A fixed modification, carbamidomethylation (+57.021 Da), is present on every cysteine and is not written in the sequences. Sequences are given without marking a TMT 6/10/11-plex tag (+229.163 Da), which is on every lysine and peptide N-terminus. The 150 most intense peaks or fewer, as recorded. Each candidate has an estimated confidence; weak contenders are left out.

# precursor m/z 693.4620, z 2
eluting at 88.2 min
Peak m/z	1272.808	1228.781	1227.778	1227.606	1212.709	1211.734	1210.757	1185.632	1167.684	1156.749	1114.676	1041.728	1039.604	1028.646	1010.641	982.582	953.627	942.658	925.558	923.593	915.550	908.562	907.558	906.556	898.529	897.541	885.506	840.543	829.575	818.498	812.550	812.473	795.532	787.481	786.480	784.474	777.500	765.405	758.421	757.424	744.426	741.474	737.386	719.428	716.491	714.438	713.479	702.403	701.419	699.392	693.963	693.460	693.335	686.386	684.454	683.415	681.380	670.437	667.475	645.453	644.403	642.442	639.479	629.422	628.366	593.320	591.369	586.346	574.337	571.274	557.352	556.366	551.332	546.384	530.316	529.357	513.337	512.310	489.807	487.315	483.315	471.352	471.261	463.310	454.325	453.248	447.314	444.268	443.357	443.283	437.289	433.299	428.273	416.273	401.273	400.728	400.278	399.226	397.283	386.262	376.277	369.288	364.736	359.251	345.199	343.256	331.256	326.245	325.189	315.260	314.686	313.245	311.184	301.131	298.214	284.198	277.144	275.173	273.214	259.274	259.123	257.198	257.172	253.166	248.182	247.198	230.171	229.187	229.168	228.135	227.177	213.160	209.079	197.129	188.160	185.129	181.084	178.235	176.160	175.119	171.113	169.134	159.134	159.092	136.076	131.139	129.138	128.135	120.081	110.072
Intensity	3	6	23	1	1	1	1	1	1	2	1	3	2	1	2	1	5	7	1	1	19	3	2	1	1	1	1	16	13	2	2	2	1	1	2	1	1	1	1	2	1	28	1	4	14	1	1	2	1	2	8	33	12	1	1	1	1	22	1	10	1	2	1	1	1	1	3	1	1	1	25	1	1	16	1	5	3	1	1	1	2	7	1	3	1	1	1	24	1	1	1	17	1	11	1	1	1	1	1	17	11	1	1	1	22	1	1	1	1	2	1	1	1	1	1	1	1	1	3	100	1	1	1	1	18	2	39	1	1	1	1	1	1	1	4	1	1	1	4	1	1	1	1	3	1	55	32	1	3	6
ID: DVILAVIGK - 0.99
Modifications: only the fixed ones
Formula: C59[13C]8H118N12[15N]2O16
Theoretical neutral mass: 1384.9059 Da
Precursor mass error: +2.5 ppm
Backbone bonds with an ion: 8 of 8
Residues the ladder does not order: none
Peak annotations: reporter ion 128.135, reporter ion 129.138, reporter ion 131.139, internal AV 171.113, internal LA 185.129, internal VI 213.160, internal IL 227.177, intact tag 230.171, internal LAV 284.198, internal ILA 298.214, internal VIL 326.245, b1+ 345.199, y1-NH3+ 359.251, y1+ 376.277, internal VILA 397.283, a2+ 416.273, y2+ 433.299, b2+ 444.268, a3+ 529.357, y3+ 546.384, b3+ 557.352, a4+ 642.442, y4+ 645.453, b4+ 670.437, prec-H2O++ 684.454, prec++ 693.460, prec++ isotope 693.963, a5+ 713.479, y5+ 716.491, b5+ 741.474, y6-NH3+ 812.550, y6+ 829.575, b6+ 840.543, y7+ 942.658, b7+ 953.627, b8+ 1010.641, y8+ 1041.728

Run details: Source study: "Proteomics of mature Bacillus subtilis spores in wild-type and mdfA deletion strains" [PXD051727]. The sample was obtained from Bacillus subtilis PY79. The sample: strain: PY79; material: mature spores; extract: high pH reversed-phase peptide fraction; fraction: 7. The digest was prepared with trypsin. Source instrument: Orbitrap Fusion.